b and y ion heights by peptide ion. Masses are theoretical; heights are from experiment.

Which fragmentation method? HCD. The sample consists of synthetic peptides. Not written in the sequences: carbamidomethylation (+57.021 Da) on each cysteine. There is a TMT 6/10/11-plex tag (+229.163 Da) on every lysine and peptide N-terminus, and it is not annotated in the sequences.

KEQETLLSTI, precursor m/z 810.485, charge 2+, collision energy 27
[233.150,60] <y(2)> / [320.182,30] <y(3)> / [433.266,10] <y(4)> / [537.813,100] <b(5)^2> / [587.428,20] <b(1)> / [594.355,509] <b(6)^2>
[650.897,999] <b(7)^2> / [694.414,739] <b(8)^2> / [716.471,30] <b(2)> / [744.937,350] <b(9)^2> / [973.572,20] <b(4)> / [1074.620,20] <b(5)>
[1187.704,50] <b(6)> / [1300.788,60] <b(7)> / [1387.820,10] <b(8)>

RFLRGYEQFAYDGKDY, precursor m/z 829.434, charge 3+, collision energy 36
[182.081,40] <y(1)> / [193.639,20] <b(1)^2> / [297.108,20] <y(2)> / [386.271,200] <b(1)> / [401.766,140] <b(4)^2> / [430.277,30] <b(5)^2>
[495.243,20] <y(6)^2> / [511.809,70] <b(6)^2> / [533.340,50] <b(2)> / [576.330,490] <b(7)^2> / [640.359,150] <b(8)^2> / [646.424,80] <b(3)>
[654.366,80] <y(3)> / [711.387,989] <y(4)> / [713.893,140] <b(9)^2> / [749.412,120] <b(10)^2> / [802.525,20] <b(4)> / [826.414,370] <y(5)>
[830.943,90] <b(11)^2> / [888.457,999] <b(12)^2> / [916.968,50] <b(13)^2> / [989.478,230] <y(6)> / [1051.015,50] <y(15)^2> / [1060.515,210] <y(7)>
[1207.583,100] <y(8)>

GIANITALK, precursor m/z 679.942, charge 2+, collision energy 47
[287.192,999] <b(1)> / [376.276,500] <y(1)> / [400.276,589] <b(2)> / [471.313,500] <b(3)> / [489.360,210] <y(2)> / [560.397,150] <y(3)>
[585.356,949] <b(4)> / [661.445,160] <y(4)> / [698.440,200] <b(5)> / [774.529,30] <y(5)> / [799.488,150] <b(6)> / [870.525,60] <b(7)>
[888.572,20] <y(6)> / [959.609,10] <y(7)> / [983.609,20] <b(8)>

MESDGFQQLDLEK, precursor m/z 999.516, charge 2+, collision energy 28
[361.211,130] <b(1)> / [376.276,659] <y(1)> / [490.253,160] <b(2)> / [505.318,260] <y(2)> / [577.285,100] <b(3)> / [618.402,999] <y(3)>
[692.312,669] <b(4)> / [733.429,270] <y(4)> / [846.513,270] <y(5)> / [896.402,100] <b(6)> / [1024.461,100] <b(7)> / [1265.603,70] <b(9)>
[1306.720,290] <y(9)> / [1380.630,340] <b(10)> / [1493.714,70] <b(11)> / [1508.779,70] <y(11)> / [1622.757,100] <b(12)> / [1637.822,80] <y(12)>

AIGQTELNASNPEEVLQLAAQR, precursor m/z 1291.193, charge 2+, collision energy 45
[175.119,230] <y(1)> / [301.207,999] <b(1)> / [303.178,50] <y(2)> / [374.215,80] <y(3)> / [414.291,440] <b(2)> / [445.252,110] <y(4)>
[471.313,280] <b(3)> / [558.336,90] <y(5)> / [599.371,350] <b(4)> / [686.394,70] <y(6)> / [700.419,180] <b(5)> / [799.478,90] <y(7)>
[829.462,370] <b(6)> / [898.547,140] <y(8)> / [942.546,130] <b(7)> / [1027.589,110] <y(9)> / [1056.589,170] <b(8)> / [1127.626,80] <b(9)>
[1156.632,20] <y(10)> / [1214.658,40] <b(10)> / [1253.685,210] <y(11)> / [1328.701,80] <b(11)> / [1367.728,40] <y(12)> / [1454.760,50] <y(13)>
[1525.797,50] <y(14)> / [1639.840,40] <y(15)> / [1752.924,30] <y(16)>

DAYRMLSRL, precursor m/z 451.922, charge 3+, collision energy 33
[132.102,143] <y(1)> / [345.197,714] <b(1)> / [368.203,571] <b(4)^2> / [375.235,500] <y(3)> / [388.234,143] <y(6)^2> / [416.234,785] <b(2)>
[433.723,143] <b(5)^2> / [488.319,500] <y(4)> / [505.284,999] <y(8)^2> / [533.781,285] <b(7)^2> / [579.298,285] <b(3)> / [619.360,571] <y(5)>

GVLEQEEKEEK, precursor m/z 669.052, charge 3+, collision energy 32
[376.276,500] <y(1)> / [386.260,500] <b(2)> / [496.313,999] <y(4)^2> / [560.834,999] <y(5)^2> / [628.387,500] <b(4)> / [689.385,500] <y(7)^2>

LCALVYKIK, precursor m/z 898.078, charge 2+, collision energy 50
[343.254,569] <b(1)> / [376.276,260] <y(1)> / [489.360,130] <y(2)> / [503.285,999] <b(2)> / [574.322,859] <b(3)> / [687.406,599] <b(4)>
[786.474,190] <b(5)> / [846.618,30] <y(3)> / [949.538,30] <b(6)> / [1009.681,20] <y(4)>

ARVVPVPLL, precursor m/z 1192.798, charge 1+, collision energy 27
[342.239,278] <y(3)> / [457.308,796] <b(2)> / [556.377,370] <b(3)> / [655.445,999] <b(4)> / [851.566,833] <b(6)> / [1061.703,888] <b(8)>

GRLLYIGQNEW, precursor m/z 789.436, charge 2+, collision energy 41
[205.097,405] <y(1)> / [287.192,81] <b(1)> / [416.766,567] <b(5)^2> / [443.293,405] <b(2)> / [473.308,270] <b(6)^2> / [501.819,513] <b(7)^2>
[556.377,189] <b(3)> / [565.848,918] <b(8)^2> / [622.869,648] <b(9)^2> / [669.461,459] <b(4)> / [687.391,216] <b(10)^2> / [832.524,999] <b(5)>
[945.608,324] <b(6)> / [1002.630,783] <b(7)> / [1130.688,405] <b(8)> / [1244.731,243] <b(9)>

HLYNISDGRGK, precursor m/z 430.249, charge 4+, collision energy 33
[184.118,70] <b(1)^2> / [240.660,80] <b(2)^2> / [322.192,60] <b(3)^2> / [323.714,819] <y(4)^2> / [367.229,969] <b(1)> / [376.276,120] <y(1)>
[379.213,210] <b(4)^2> / [381.227,100] <y(5)^2> / [424.743,729] <y(6)^2> / [433.297,140] <y(2)> / [435.755,30] <b(5)^2> / [480.313,669] <b(2)>
[481.285,400] <y(7)^2> / [538.307,999] <y(8)^2> / [619.838,270] <y(9)^2> / [643.377,100] <b(3)> / [676.380,20] <y(10)^2> / [757.419,160] <b(4)>
[848.479,20] <y(6)>

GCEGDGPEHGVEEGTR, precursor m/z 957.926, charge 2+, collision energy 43
[175.119,340] <y(1)> / [287.192,240] <b(1)> / [333.188,500] <y(3)> / [447.222,230] <b(2)> / [462.231,330] <y(4)> / [576.265,270] <b(3)>
[584.748,310] <b(9)^2> / [591.273,120] <y(5)> / [613.259,290] <b(10)^2> / [633.286,160] <b(4)> / [690.342,70] <y(6)> / [727.314,90] <b(12)^2>
[747.363,200] <y(7)> / [748.313,999] <b(5)> / [805.335,230] <b(6)> / [884.422,420] <y(8)> / [1031.430,340] <b(8)> / [1110.517,90] <y(10)>
[1167.539,789] <y(11)>